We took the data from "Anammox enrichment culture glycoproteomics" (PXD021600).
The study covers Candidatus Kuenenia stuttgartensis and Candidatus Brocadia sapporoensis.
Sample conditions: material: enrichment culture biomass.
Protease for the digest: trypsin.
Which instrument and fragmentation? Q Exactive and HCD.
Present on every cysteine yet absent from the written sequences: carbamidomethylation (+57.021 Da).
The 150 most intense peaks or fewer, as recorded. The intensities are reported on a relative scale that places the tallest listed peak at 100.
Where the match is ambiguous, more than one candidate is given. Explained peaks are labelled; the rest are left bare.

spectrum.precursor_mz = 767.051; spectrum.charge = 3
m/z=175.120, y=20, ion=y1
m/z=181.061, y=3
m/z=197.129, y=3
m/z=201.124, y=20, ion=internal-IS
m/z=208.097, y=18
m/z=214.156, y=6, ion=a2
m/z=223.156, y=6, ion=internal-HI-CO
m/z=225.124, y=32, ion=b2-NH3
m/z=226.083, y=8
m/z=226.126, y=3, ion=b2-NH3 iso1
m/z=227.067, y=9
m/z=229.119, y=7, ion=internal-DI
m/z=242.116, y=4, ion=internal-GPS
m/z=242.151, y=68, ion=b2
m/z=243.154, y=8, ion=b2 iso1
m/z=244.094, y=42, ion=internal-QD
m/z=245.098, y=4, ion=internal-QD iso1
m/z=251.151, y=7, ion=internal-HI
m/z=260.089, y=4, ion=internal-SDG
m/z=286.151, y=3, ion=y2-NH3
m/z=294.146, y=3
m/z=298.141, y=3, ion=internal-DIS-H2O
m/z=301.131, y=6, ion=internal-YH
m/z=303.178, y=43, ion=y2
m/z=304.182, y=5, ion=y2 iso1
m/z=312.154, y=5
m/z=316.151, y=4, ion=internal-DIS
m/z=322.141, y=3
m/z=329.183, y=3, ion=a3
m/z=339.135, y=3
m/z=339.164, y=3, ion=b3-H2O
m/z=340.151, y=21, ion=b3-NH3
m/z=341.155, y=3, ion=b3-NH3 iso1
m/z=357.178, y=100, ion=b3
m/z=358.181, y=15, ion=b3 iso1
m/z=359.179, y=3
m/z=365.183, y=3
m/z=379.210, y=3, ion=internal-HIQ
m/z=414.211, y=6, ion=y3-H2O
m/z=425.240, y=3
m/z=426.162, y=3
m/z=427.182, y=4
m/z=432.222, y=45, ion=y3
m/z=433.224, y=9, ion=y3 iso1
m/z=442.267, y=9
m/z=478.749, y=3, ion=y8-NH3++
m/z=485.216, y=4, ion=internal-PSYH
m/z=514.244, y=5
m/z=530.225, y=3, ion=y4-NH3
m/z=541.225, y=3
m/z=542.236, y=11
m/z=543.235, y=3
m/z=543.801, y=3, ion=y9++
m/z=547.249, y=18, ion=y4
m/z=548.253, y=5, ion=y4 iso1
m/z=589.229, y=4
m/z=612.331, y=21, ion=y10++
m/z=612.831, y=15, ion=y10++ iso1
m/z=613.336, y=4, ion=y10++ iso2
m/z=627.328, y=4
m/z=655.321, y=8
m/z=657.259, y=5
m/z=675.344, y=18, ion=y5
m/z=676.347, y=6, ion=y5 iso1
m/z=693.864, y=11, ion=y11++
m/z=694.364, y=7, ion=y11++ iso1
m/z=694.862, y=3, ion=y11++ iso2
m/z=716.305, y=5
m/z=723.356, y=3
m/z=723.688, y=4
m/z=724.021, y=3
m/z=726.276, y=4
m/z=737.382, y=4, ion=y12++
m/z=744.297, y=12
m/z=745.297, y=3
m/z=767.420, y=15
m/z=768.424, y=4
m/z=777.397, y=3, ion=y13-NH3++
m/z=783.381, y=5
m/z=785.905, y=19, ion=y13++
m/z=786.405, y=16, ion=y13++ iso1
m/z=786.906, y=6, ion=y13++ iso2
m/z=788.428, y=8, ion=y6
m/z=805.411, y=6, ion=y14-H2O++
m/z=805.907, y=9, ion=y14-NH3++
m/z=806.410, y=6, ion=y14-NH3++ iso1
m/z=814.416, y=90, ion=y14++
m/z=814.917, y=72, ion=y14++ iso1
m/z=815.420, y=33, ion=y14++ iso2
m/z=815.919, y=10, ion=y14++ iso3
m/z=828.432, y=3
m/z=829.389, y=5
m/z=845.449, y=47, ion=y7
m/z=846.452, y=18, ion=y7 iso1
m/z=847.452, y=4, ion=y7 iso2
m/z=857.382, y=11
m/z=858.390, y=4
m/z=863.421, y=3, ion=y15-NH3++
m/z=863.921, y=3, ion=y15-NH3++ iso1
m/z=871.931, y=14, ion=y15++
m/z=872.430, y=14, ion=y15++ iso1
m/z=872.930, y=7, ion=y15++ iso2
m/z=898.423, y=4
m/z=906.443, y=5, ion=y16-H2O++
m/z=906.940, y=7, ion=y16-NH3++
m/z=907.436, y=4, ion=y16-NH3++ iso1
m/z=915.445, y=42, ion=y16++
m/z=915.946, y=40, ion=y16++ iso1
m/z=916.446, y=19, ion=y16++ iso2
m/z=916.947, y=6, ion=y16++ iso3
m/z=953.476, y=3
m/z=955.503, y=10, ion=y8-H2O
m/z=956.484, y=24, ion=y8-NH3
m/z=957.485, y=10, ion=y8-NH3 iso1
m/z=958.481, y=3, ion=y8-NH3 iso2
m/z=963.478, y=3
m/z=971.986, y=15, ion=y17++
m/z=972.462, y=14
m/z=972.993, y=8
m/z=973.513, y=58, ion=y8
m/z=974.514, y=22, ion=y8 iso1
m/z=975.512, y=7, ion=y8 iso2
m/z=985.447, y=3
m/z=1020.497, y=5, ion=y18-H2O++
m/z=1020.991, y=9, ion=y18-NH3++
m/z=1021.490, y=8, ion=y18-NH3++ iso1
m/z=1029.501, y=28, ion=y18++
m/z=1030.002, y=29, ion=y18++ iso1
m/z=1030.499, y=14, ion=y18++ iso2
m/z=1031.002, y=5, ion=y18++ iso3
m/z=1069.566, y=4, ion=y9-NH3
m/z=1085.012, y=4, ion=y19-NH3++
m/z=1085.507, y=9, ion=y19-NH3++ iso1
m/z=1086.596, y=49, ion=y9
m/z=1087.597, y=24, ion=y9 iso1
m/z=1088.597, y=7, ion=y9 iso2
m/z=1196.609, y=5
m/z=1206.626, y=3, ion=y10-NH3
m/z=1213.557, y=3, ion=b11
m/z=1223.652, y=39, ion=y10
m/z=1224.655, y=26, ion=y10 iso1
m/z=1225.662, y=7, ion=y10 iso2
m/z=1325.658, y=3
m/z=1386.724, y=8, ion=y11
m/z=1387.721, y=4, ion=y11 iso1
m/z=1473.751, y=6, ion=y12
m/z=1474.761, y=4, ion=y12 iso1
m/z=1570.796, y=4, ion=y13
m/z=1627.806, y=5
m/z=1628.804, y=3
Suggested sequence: LQDISDGPSYHIQGLKDEQR
How sure: almost certain
Molecular formula: C98H155N29O35
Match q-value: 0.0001
Protein match: Nitrite oxidoreductase subunit A (narG, Q1PZD8)
Order not shown by the fragments: L1-Q2